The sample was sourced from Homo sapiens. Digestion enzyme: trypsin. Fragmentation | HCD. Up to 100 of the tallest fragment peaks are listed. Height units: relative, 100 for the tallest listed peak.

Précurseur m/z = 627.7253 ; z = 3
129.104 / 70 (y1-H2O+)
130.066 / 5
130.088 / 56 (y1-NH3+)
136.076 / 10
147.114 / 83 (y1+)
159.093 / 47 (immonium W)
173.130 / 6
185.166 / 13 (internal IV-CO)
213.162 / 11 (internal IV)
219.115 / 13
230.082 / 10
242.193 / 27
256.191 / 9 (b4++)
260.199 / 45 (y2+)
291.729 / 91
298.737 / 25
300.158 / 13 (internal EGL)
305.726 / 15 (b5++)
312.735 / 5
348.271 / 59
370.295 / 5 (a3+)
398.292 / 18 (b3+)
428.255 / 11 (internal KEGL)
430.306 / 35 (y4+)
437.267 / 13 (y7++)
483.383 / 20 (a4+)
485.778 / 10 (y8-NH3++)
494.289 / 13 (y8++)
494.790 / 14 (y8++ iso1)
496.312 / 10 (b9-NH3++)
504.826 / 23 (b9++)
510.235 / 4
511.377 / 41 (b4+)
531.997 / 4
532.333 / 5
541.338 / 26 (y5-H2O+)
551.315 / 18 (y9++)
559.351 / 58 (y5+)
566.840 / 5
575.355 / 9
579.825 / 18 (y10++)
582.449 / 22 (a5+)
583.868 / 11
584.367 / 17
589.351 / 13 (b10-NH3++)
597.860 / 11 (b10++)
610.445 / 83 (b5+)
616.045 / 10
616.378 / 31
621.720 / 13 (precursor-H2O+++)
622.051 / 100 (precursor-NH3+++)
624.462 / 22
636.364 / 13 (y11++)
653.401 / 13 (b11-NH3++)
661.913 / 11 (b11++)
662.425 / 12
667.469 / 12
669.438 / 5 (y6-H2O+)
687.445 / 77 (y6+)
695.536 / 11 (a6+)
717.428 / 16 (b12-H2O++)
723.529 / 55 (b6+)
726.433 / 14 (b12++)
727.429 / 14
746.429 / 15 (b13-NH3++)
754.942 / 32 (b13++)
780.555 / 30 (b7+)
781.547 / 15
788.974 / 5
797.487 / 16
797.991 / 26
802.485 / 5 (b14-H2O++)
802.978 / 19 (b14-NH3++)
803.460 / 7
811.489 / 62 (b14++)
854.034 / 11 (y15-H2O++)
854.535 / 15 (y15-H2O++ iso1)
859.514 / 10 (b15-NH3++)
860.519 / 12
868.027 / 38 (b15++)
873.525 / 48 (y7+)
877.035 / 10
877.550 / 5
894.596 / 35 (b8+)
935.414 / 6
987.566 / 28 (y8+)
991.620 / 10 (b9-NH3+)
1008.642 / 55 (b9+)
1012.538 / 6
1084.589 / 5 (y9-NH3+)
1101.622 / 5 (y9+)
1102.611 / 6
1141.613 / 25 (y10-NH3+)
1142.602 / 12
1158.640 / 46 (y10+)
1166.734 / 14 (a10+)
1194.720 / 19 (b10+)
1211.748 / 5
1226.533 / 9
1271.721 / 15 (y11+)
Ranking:
1) RKIIVLGNNWKEGLLK	confident
Modified residues: none
Elemental formula: C87H149N25O21
Calculated mass: 1880.1360 Da
Explained intensity: 76%
Protein match: SEC14-like protein 3 (SEC14L3, Q9UDX4)
Stretches of unproven order: R1-I3